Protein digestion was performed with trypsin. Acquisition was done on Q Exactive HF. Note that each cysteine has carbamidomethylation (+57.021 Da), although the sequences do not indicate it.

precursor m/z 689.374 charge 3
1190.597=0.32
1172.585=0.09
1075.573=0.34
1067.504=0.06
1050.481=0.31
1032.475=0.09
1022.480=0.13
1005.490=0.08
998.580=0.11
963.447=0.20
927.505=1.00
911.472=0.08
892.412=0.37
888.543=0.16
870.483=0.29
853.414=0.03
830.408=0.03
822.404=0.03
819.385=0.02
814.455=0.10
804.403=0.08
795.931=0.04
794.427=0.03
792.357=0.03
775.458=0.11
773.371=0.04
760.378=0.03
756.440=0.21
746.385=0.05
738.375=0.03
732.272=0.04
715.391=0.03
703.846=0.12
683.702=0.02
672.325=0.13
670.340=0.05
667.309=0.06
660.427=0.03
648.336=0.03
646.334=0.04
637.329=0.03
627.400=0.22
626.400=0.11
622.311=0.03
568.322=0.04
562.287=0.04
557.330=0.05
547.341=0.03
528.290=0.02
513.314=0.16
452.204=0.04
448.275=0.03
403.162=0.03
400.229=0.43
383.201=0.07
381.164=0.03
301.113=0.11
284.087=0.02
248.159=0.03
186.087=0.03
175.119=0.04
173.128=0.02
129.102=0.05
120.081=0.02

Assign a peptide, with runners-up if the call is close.
1) IRYESQDASKLDLVSLTK	almost certain

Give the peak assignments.
mz,ion
129.102,y1-H2O
248.159,y2
448.275,y4
547.341,y5
637.329,b11-H2O(2+)
646.334,b11(2+)
660.427,y6
683.702,precursor-NH3(3+)
703.846,b12(2+)
775.458,y7
888.543,y8
892.412,b7
963.447,b8
1022.480,a9
1032.475,b9-H2O
1050.481,b9

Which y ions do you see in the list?
y2, y4, y5, y6, y7 and y8.

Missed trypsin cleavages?
The missed-cleavage count is 2, with no cut after R2 and K10.

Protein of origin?
Limiting CO2-inducible protein B/C beta carbonyic anhydrase domain-containing protein (PPAR00522_LOCUS7207, A0A7S0YBD0, Polytomella parva), residues 239 to 256.